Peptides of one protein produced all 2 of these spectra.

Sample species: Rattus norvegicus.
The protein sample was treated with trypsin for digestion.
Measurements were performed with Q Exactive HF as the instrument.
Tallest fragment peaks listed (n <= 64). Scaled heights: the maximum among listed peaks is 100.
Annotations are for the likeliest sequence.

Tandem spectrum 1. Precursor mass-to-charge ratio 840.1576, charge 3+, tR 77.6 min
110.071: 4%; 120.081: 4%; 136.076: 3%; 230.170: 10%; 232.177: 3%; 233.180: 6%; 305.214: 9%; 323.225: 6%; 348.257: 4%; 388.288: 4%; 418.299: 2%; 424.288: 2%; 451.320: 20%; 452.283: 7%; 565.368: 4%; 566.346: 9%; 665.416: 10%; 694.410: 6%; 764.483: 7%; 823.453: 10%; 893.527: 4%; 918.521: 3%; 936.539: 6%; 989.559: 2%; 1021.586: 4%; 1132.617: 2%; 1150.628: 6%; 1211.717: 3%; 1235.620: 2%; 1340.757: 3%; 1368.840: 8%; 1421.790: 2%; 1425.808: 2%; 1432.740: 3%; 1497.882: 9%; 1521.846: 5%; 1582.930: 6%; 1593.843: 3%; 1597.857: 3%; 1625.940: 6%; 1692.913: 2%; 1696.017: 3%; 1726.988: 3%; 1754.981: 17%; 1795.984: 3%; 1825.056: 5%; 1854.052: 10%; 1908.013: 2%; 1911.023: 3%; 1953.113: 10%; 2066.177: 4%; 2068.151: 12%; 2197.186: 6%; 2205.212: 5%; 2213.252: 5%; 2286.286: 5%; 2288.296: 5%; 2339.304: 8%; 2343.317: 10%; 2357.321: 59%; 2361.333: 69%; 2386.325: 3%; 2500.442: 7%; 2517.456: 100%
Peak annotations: 120.081 (Imm-F); 305.214 (cleaved tag); 424.288 (a1); 451.320 (y1); 452.283 (b1); 565.368 (b2); 566.346 (y2); 665.416 (y3); 694.410 (b3); 764.483 (y4); 823.453 (b4); 893.527 (y5); 918.521 (b5-H2O); 936.539 (b5); 1021.586 (y6); 1132.617 (y7-H2O); 1150.628 (y7); 1368.840 (b6); 1497.882 (b7); 1582.930 (y8); 1625.940 (b8); 1696.017 (y9); 1726.988 (a9); 1754.981 (b9); 1825.056 (y10); 1854.052 (b10); 1953.113 (b11); 2068.151 (b12)
Match: (+304.21)-FLEEIK(+304.21)EQEVVDK(+304.21)
ID confidence: 0.99

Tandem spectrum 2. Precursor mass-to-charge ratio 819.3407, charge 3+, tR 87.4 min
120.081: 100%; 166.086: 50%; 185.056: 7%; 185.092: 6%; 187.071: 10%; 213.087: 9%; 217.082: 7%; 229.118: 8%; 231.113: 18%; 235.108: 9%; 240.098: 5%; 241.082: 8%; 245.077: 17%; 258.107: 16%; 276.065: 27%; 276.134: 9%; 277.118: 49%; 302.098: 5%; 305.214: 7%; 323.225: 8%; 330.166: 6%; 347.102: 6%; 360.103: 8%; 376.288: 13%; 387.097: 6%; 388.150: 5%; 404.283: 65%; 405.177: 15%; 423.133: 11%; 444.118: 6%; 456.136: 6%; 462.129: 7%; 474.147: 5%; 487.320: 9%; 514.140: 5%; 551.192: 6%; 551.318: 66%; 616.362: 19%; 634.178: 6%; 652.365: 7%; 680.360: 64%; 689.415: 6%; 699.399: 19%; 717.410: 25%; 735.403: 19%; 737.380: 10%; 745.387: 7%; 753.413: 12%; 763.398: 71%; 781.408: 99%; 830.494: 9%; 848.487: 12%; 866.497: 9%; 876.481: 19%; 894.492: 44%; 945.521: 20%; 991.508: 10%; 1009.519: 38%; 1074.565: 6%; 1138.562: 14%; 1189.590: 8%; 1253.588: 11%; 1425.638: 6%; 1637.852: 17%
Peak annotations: 120.081 (Imm-F); 166.086 (y1); 187.071 (int(GE)); 217.082 (int(DE-CO)); 229.118 (int(LD)); 240.098 (int(QE-H2O)); 245.077 (int(DE)); 258.107 (int(QE)); 276.065 (int(C(+57.02)D)); 276.134 (int(FQ)); 277.118 (y2-H2O); 302.098 (int(EDG)); 305.214 (cleaved tag); 330.166 (int(TLD)); 347.102 (int(GEC(+57.02))); 360.103 (int(DED)); 376.288 (a1); 404.283 (b1); 405.177 (y3-H2O); 423.133 (int(C(+57.02)DF)); 462.129 (int(DGEC(+57.02))); 487.320 (b2-CH4SO); 551.192 (int(C(+57.02)DFQ)); 551.318 (b2); 616.362 (b3-CH4SO); 652.365 (a3); 680.360 (b3); 717.410 (b4-CH4SO); 753.413 (a4); 763.398 (b4-H2O); 781.408 (b4); 830.494 (b5-CH4SO); 866.497 (a5); 876.481 (b5-H2O); 894.492 (b5); 945.521 (b6-CH4SO); 991.508 (b6-H2O); 1009.519 (b6); 1074.565 (b7-CH4SO); 1138.562 (b7); 1189.590 (b8-CH4SO); 1253.588 (b8); 1425.638 (b10)
Match: (+304.21)-VM(+15.99)ETLDEDGDGEC(+57.02)DFQEF
ID confidence: 0.99

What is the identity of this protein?
Protein S100-B (S100b, P04631).

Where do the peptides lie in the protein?
FLEEIKEQEVVDK (44-56), VMETLDEDGDGECDFQEF (57-74).

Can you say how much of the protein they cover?
They cover 34% of the protein, 31 of its 92 residues.